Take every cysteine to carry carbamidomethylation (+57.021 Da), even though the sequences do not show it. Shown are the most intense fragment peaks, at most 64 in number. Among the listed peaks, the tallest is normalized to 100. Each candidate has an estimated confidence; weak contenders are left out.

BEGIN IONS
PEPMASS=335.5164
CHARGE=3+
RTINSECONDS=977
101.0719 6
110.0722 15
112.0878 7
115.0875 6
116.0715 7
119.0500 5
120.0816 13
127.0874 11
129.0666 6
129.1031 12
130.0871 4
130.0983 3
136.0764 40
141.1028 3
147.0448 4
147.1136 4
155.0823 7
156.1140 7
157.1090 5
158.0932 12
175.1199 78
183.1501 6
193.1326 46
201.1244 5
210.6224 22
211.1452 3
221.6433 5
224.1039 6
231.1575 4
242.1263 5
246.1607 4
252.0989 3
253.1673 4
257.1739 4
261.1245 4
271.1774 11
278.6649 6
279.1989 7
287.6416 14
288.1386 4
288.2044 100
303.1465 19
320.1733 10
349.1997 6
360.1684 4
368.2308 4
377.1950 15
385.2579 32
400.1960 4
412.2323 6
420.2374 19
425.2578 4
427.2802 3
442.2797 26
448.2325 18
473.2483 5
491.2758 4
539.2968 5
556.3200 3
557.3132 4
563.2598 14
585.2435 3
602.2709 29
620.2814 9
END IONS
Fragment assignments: [(175.1199, "y1 +R"), (288.2044, "y2 +L"), (385.2579, "y3 +P"), (193.1326, "y3²⁺"), (442.2797, "y4 +G"), (221.6433, "y4²⁺"), (320.1733, "b2 +YR"), (377.1950, "b3 +G"), (448.2325, "b4 +A"), (563.2598, "b5 +D"), (620.2814, "b6 +G"), (157.1090, "y1-H2O"), (158.0932, "y1-NH3"), (271.1774, "y2-NH3"), (368.2308, "y3-NH3"), (539.2968, "y5-H2O"), (412.2323, "y8-H2O²⁺"), (303.1465, "b2-NH3"), (360.1684, "b3-NH3"), (602.2709, "b6-H2O"), (349.1997, "a3"), (420.2374, "a4"), (101.0719, "GA-CO internal"), (127.0874, "GP-CO internal"), (129.0666, "GA internal"), (155.0823, "GP internal"), (183.1501, "PL-CO internal"), (211.1452, "PL internal"), (400.1960, "RGAD internal"), (112.0878, "immonium R-NH3"), (136.0764, "immonium Y")]
Suggested sequence: YRGADGPLR, 99%
Modified residues: none; From protein: Choline dehydrogenase, mitochondrial (CHDH, Q8NE62); Order not shown by the fragments: Y1-R2

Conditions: Origin (species): Homo sapiens. Sample conditions: method: Q Exactive, LC-MS/MS. Protein cleavage by trypsin. Fragmentation mode: HCD.